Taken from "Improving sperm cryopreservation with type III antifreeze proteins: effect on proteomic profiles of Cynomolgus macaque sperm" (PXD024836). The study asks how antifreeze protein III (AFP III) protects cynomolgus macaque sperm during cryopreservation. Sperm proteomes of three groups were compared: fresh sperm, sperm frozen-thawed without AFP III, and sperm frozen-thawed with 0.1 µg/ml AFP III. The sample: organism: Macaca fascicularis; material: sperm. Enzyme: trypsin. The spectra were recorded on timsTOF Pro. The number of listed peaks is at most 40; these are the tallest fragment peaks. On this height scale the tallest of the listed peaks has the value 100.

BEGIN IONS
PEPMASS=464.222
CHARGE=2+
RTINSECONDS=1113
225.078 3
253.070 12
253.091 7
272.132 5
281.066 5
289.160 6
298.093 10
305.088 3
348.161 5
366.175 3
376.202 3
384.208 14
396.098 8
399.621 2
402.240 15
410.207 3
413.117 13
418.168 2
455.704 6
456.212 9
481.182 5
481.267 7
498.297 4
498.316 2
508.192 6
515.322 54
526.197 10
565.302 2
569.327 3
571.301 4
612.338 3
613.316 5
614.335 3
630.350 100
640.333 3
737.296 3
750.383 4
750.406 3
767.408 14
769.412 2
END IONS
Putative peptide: C(+57.02)HDLLNR, confident
Modified residues: carbamidomethylation on C1; Formula: C37H62N14O12S; Matched intensity: 75%; Cleavages seen: 5 of 6; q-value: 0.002; Order not fixed by the main ion series: N6-R7
Fragment assignments: 289.160 y2+; 402.240 y3+; 515.322 y4+; 630.350 y5+; 767.408 y6+; 384.208 y6++; 298.093 b2+; 413.117 b3+; 526.197 b4+; 272.132 y2-NH3+; 498.297 y4-NH3+; 612.338 y5-H2O+; 613.316 y5-NH3+; 750.383 y6-NH3+; 508.192 b4-H2O+; 455.704 prec-NH3++; 253.091 internal HD; 366.175 internal HDL